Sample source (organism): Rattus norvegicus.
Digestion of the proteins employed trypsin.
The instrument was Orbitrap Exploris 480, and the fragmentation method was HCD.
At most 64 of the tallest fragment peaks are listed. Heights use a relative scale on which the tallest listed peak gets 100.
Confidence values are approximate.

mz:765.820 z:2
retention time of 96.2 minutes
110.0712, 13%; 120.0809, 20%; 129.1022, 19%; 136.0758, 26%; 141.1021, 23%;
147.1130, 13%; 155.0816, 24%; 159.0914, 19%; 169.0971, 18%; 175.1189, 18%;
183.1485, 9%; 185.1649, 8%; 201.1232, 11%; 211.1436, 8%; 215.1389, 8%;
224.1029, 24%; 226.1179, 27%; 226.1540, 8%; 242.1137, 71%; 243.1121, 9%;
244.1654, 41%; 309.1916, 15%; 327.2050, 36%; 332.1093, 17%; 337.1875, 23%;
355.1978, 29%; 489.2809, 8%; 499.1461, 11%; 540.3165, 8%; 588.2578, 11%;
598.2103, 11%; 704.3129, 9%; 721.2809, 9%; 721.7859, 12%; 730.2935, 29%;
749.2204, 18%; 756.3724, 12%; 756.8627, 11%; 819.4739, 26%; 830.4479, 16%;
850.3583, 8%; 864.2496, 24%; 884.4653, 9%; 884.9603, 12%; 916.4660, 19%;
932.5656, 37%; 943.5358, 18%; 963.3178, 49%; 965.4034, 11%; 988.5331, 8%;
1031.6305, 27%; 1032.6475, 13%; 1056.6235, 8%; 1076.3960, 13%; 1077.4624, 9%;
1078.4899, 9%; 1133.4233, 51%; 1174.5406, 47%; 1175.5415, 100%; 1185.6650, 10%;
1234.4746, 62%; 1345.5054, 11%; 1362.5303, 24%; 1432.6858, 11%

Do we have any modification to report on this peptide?
Yes. The peptide carries the following: methylthio (MMTS) blocking on C10 and methylthio (MMTS) blocking on C11.

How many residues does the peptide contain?
Its length is 13 residues.

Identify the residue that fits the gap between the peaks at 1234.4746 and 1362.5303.
Taking the difference yields 128.0557, in agreement with glutamine (Q), residue mass 128.0586.

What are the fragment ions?
y1 +R 175.1189; y5 749.2204; y6 +D 864.2496; y7 +V 963.3178; y8 +I 1076.3960; y9 +G 1133.4233; y10 +T 1234.4746; y11 +Q 1362.5303; y12++ +P 730.2935; b2 +AP 169.0971; y11-NH3 1345.5054; y12-NH3++ 721.7859; a2 141.1021; F immonium 120.0809

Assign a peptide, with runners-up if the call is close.
APQTGIVDEC[Methylthio]C[Methylthio]FR
Certainty: near certain
Likely co-fragmented peptide: PGSLPLNAEAC[Methylthio]WPK, charge 2, m/z 764.87; its peaks: y1 147.1130; b2 155.0816; b3 242.1137; y2 244.1654; b4 355.1978; y7 850.3583; y10 1174.5406